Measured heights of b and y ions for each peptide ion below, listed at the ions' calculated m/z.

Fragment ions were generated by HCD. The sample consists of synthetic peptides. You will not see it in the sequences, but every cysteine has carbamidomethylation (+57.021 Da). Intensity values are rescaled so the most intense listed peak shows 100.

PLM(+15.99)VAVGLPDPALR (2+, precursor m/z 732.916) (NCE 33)
175.119 10 y_1
211.144 24 b_2
288.203 2 y_2
358.180 61 b_3
456.293 100 y_4
528.285 28 b_5
571.320 1 y_5
627.353 6 b_6
668.373 25 y_6
684.375 4 b_7
781.457 7 y_7
797.459 3 b_8
838.478 53 y_8
937.547 31 y_9
1008.584 32 y_10
1107.652 18 y_11
1254.688 5 y_12

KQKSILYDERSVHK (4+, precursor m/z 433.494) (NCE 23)
147.113 12 y_1
236.648 1 b_4++
257.161 2 b_2
293.190 5 b_5++
313.690 2 y_5++
345.174 2 y_8+++
349.732 5 b_6++
369.201 36 b_9+++
378.212 100 y_6++
382.868 4 y_9+++
385.256 4 b_3
420.563 1 y_10+++
421.235 2 b_10+++
431.263 1 b_7++
435.725 6 y_7++
449.574 1 y_11+++
483.268 1 b_12+++
488.777 58 b_8++
492.272 1 y_12+++
517.257 36 y_8++
528.955 13 b_13+++
534.958 28 y_13+++
573.799 30 y_9++
630.341 2 y_10++
673.857 2 y_11++
674.865 1 b_11++
698.456 1 b_6
724.399 6 b_12++

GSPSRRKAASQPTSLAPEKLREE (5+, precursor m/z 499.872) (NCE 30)
145.061 8 b_2
148.060 7 y_1
337.695 5 y_5++
376.207 3 b_11+++
402.217 1 y_6++
408.558 2 b_12+++
420.744 1 b_8++
433.204 5 y_3
442.241 7 b_13+++
450.743 51 y_7++
456.262 6 b_9++
457.249 34 y_12+++
486.261 33 y_8++
499.778 20 b_10++
499.935 2 y_13+++
542.803 11 y_9++
546.288 21 y_4
563.807 100 b_11++
586.320 65 y_10++
636.843 25 y_11++
641.348 2 b_6
662.858 2 b_13++
674.383 10 y_5
685.370 29 y_12++
706.374 2 b_14++
740.417 2 b_21+++
803.426 5 y_6
900.479 30 y_7
971.516 7 y_8
1171.632 1 y_10

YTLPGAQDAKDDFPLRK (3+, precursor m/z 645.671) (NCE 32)
147.113 4 y_1
265.118 21 b_2
303.214 1 y_2
330.713 1 y_5++
416.298 1 y_3
445.740 1 y_7++
509.788 1 y_8++
513.351 8 y_4
545.306 4 y_9++
602.820 2 y_10++
603.314 1 b_6
660.419 15 y_5
666.849 3 y_11++
702.367 5 y_12++
730.878 14 y_13++
731.372 11 b_7
775.446 6 y_6
779.405 100 y_14++
835.947 15 y_15++
886.471 4 y_16++
890.473 6 y_7
917.436 1 b_9
1018.568 4 y_8
1089.605 5 y_9
1204.632 3 y_10
1332.691 1 y_11
1460.749 1 y_13
1557.802 1 y_14

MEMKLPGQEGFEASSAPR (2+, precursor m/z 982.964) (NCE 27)
261.090 9 b_2
392.131 4 b_3
520.226 13 b_4
633.310 37 b_5
666.813 5 y_13++
723.355 8 y_14++
787.402 4 y_15++
852.922 6 y_16++
921.442 4 y_9
1178.544 4 y_11
1235.565 4 y_12
1332.618 100 y_13
1445.702 12 y_14